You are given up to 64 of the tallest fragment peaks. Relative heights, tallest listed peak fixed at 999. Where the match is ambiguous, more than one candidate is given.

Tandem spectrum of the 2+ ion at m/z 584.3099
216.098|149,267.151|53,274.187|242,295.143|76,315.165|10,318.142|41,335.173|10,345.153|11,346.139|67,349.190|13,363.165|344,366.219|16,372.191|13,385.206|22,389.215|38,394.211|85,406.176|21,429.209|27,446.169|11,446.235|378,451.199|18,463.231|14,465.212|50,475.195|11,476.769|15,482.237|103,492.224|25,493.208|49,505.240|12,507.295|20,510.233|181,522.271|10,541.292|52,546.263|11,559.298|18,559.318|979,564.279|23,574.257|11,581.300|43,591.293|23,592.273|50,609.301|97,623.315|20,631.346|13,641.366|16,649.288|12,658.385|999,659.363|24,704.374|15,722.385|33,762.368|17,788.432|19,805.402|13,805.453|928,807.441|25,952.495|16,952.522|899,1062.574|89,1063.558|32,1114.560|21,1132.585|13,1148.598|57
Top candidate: SQFFVIGDVR - near certain, 99%
Mods: none
Precursor mass error: -2.7 ppm
Share of listed intensity explained: 91%
Backbone bonds with an ion: 7 of 9
Protein: Lysine--tRNA ligase (lysS, B2UQ97)
Position in protein: 73-82
Species: Akkermansia muciniphila
Neutral mass: 1166.605 Da
Order not fixed by the main ion series: S1-Q2, V9-R10
Peak identities: 216.098 [b2] | 267.151 [int. FF-CO] | 274.187 [y2] | 295.143 [int. FF] | 335.173 [a3] | 345.153 [b3-H2O] | 346.139 [b3-NH3] | 363.165 [b3] | 385.206 [int. VIGD] | 389.215 [y3] | 394.211 [int. FFV] | 429.209 [y4-NH3] | 446.235 [y4] | 476.769 [y8²⁺] | 482.237 [a4] | 492.224 [b4-H2O] | 493.208 [b4-NH3] | 507.295 [int. FFVI] | 510.233 [b4] | 522.271 [int. QFFV] | 559.318 [y5] | 591.293 [b5-H2O] | 592.273 [b5-NH3] | 609.301 [b5] | 641.366 [y6-NH3] | 658.385 [y6] | 704.374 [b6-H2O] | 722.385 [b6] | 788.432 [y7-NH3] | 805.453 [y7] | 952.522 [y8] | 1062.574 [y9-H2O] | 1063.558 [y9-NH3]

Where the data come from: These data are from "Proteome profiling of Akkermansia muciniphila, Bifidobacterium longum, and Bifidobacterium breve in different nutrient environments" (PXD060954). The sample analysed here came from Akkermansia muciniphila ATCC BAA-835. The digest was prepared with trypsin. Measurements were performed with timsTOF Pro as the instrument.